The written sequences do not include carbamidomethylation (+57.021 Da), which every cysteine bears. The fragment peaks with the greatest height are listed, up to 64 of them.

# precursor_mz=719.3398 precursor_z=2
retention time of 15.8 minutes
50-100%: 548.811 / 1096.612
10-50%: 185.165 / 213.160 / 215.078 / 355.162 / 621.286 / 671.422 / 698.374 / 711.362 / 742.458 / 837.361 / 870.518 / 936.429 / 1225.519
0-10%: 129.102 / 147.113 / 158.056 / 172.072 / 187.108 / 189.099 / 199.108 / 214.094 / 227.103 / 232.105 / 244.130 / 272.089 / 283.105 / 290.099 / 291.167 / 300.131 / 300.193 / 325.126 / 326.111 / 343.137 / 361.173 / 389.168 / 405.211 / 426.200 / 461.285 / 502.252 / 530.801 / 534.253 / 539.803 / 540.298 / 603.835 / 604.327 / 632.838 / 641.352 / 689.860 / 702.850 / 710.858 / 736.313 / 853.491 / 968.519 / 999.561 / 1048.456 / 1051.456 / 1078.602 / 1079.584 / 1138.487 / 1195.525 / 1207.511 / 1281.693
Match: LVSSDVTDSENGSK
Confidence: 99%
Also possible: none close
Theoretical neutral mass: 1436.6631 Da; Mass error: +1.4 ppm; Explained intensity: 36%; Bond coverage: 11 of 13; Residues the ladder does not order: L1-V2, G12-S13
What each peak is: y1 at 147.113, y3 at 291.167, y4 at 405.211, y5 at 534.253, y6 at 621.286, y7 at 736.313, y8 at 837.361, y9 at 936.429, y10 at 1051.456, y11 at 1138.487, y12 at 1225.519, b2 at 213.160, b3 at 300.193, b5 at 502.252, y1-18 at 129.102, y12-18 at 1207.511, a2 at 185.165, internal SSD-18 at 272.089, internal SSD at 290.099, internal VSSD at 389.168

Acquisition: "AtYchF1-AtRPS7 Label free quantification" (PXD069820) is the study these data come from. The sample originates from Arabidopsis thaliana. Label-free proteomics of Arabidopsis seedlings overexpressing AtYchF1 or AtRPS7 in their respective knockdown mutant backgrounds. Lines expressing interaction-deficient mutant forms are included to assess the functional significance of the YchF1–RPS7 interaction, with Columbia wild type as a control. Experimental condition: material: whole seedlings; time: 11 days old. Proteolysis: trypsin. Instrument: Orbitrap Fusion Lumos (fragmentation by HCD).